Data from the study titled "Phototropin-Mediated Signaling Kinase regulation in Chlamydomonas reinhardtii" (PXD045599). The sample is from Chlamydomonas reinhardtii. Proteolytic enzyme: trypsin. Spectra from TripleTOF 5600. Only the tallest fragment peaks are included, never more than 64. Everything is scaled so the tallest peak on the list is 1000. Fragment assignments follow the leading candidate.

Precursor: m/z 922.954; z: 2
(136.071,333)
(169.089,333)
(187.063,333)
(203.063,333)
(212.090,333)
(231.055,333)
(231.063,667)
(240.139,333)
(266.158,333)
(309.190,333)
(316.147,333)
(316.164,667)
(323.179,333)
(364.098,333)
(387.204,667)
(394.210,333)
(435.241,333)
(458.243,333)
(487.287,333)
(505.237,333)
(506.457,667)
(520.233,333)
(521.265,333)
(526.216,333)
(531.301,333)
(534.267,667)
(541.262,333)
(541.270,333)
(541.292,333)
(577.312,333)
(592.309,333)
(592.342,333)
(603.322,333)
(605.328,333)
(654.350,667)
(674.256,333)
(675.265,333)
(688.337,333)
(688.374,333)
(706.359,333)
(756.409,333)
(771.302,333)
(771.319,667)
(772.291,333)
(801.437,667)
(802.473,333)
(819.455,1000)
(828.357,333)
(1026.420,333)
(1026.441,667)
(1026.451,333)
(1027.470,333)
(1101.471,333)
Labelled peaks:
| m/z | ion |
|---|---|
| 364.098 | y3+ +DDD |
| 674.256 | y7+ |
| 771.319 | y8+ +P |
| 1026.441 | y11+ +PTG |
| 316.164 | b3+ +FPA |
| 534.267 | b5+ +FA |
| 706.359 | b7+ +AT |
| 819.455 | b8+ +L |
| 231.063 | y2-H2O+ |
| 688.337 | b7-H2O+ |
| 801.437 | b8-H2O+ |
| 387.204 | internal PAFA |
| 458.243 | internal PAFAA |
Top candidate: FPAFAATLPTGPPAAADDD 90%
Elemental formula: C84H121N19O28; Theoretical neutral mass: 1843.8628 Da; Cleavages seen: 7 of 18; Species: Chlamydomonas reinhardtii; Measured neutral mass: 1843.893 Da; Order not fixed by the main ion series: F1-A3, F4-A5, A6-T7, P9-G11, P13-A16